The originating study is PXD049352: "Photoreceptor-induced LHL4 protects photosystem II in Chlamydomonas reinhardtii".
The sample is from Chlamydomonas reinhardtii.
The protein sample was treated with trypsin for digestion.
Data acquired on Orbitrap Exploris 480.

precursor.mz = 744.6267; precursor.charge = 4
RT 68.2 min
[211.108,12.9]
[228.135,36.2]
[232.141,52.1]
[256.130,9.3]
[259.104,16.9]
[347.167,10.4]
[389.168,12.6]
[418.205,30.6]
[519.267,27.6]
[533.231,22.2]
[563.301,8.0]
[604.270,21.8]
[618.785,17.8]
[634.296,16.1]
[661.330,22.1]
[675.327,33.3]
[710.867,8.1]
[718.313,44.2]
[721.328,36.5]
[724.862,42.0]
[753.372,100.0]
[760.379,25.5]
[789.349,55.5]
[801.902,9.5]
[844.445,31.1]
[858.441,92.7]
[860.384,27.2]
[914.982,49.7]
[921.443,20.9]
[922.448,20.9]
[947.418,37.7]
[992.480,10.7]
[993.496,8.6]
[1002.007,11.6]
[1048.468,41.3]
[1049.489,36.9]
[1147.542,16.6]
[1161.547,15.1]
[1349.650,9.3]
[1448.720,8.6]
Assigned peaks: b15++ = 753.372 | b17++ = 858.441 | y8 = 789.349 | y2 = 232.141 | b18++ = 914.982 | y7 = 718.313 | b14++ = 724.862 | y11 = 1048.468 | y10 = 947.418 | b13++ = 675.327 | y4 = 418.205 | y9 = 860.384 | y5 = 533.231 | y6 = 604.270 | b12++ = 618.785 | y12 = 1147.542 | b4 = 389.168 | y3 = 347.167 | b16++ = 801.902 | b13 = 1349.650 | b3-H2O = 256.130 | b14 = 1448.720
Best candidate: SSVDPQKHDNAGLVGPIIVTSAANADAN(deam)GR
Match probability: 99%
Lower-ranked matches: n/a
PTMs: deamidation on N28
Monoisotopic mass: 2974.4744 Da
Error: +1.1 ppm
Matched intensity: 67%
Bond coverage: 18 of 29
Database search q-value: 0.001
Observed mass: 2974.478 Da
Order taken from the database: S1-D4, P5-G12, G29-R30